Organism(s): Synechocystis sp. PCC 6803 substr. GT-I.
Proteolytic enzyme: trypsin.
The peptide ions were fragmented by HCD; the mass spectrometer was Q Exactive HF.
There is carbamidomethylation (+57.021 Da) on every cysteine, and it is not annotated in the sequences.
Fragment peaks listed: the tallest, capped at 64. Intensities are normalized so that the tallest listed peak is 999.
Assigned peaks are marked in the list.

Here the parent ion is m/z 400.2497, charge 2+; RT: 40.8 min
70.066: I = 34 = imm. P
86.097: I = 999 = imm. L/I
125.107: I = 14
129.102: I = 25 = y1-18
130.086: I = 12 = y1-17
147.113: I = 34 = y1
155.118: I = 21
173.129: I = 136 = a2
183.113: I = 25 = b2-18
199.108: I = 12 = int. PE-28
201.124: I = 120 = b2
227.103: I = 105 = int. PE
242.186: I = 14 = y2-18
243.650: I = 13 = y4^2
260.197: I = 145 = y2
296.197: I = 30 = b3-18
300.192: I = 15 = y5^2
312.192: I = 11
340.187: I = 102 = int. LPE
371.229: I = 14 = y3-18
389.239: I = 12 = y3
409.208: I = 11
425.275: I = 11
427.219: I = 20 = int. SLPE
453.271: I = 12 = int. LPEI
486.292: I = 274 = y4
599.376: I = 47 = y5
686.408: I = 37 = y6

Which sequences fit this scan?
1) LSLPEIK [95%]

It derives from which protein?
Phenylalanine--tRNA ligase beta subunit (pheT, P74296), residues 189 to 195 (shared; other genes: 1).

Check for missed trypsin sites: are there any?
No, none.